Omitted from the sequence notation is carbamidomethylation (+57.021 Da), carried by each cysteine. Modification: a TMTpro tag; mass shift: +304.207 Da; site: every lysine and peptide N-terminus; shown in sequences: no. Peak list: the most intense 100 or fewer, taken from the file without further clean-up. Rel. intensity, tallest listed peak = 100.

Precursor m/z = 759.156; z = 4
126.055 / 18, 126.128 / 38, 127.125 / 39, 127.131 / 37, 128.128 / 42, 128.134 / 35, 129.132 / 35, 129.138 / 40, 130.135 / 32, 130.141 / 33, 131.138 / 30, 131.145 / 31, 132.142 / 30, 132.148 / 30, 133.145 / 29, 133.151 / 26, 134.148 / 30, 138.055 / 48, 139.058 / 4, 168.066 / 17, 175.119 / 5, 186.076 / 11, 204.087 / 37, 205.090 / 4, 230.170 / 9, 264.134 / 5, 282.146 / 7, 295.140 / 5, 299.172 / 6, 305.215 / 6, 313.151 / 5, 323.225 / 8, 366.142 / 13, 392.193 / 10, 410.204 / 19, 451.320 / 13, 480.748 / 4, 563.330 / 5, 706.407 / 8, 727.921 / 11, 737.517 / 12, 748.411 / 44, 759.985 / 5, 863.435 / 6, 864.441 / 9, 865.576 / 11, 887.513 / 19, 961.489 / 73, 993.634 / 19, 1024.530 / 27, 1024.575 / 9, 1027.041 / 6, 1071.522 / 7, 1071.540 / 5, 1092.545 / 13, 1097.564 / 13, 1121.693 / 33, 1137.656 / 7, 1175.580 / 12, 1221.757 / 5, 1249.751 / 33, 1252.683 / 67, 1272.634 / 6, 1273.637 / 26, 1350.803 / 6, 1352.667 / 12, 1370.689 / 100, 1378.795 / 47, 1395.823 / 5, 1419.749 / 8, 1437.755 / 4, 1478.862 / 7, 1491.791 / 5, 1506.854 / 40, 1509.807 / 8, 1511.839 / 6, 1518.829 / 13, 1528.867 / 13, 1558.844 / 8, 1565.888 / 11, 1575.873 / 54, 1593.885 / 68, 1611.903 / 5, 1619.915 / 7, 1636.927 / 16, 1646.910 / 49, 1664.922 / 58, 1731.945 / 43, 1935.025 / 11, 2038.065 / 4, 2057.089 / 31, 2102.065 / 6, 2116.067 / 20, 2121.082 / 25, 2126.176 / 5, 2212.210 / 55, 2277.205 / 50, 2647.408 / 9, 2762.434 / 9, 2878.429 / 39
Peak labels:
- y1 +R, 175.119
- y4 +LQF, 563.330
- y6 +GQ, 748.411
- y7 +D, 863.435
- y8^2 +P, 480.748
- y10 +SQ, 1175.580
- y11 +P, 1272.634
- b1 +K, 737.517
- b2 +Q, 865.576
- b3 +Q, 993.634
- b4 +Q, 1121.693
- b5 +Q, 1249.751
- b6 +E, 1378.795
- b7 +Q, 1506.854
- b8 +S, 1593.885
- b9 +A, 1664.922
- y9-NH3, 1071.522
- y12-NH3, 1352.667
- b8-H2O, 1575.873
- b9-H2O, 1646.910
- b13-NH3, 2057.089
- a5, 1221.757
- a6, 1350.803
- a7, 1478.862
- a8, 1565.888
- a9, 1636.927
- internal-PPS-H2O, 264.134
- internal-PPS, 282.146
- internal-PSQ-H2O, 295.140
- internal-GQL, 299.172
- internal-PSQ, 313.151
- internal-PPSQ, 410.204
- cleaved tag, 305.215
- tag reporter, 126.128
- tag reporter, 127.125
- tag reporter, 127.131
- tag reporter, 128.128
- tag reporter, 128.134
- tag reporter, 129.132
- tag reporter, 129.138
- tag reporter, 130.135
- tag reporter, 130.141
- tag reporter, 131.138
- tag reporter, 131.145
- tag reporter, 132.142
- tag reporter, 132.148
- tag reporter, 133.145
- tag reporter, 133.151
- tag reporter, 134.148
Leading candidate: KQQQQEQSAPPSQPDGQLQFR (high)
Modified residues: only the fixed ones
Chemical formula: C118[13C]14H211N35[15N]4O42
Calculated monoisotopic mass: 3032.5925 Da
Intensity explained: 56%
Protein: Nucleobindin-1 (Nucb1, Q63083)
Location: 399-419
Measured neutral mass: 3032.595 Da
Order taken from the database: S12-Q13, G16-Q17, L18-F20

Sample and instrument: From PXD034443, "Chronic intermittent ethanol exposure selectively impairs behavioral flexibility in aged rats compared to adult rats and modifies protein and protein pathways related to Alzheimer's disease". Taxonomy: Rattus norvegicus. Sample conditions: material: hippocampus; time: young adult (8 weeks old at start); tmt mix: ethanol gavage and water gavage rats; fraction: 3. Enzyme used for proteolysis: trypsin. The mass spectrometer used for acquisition was Q Exactive HF.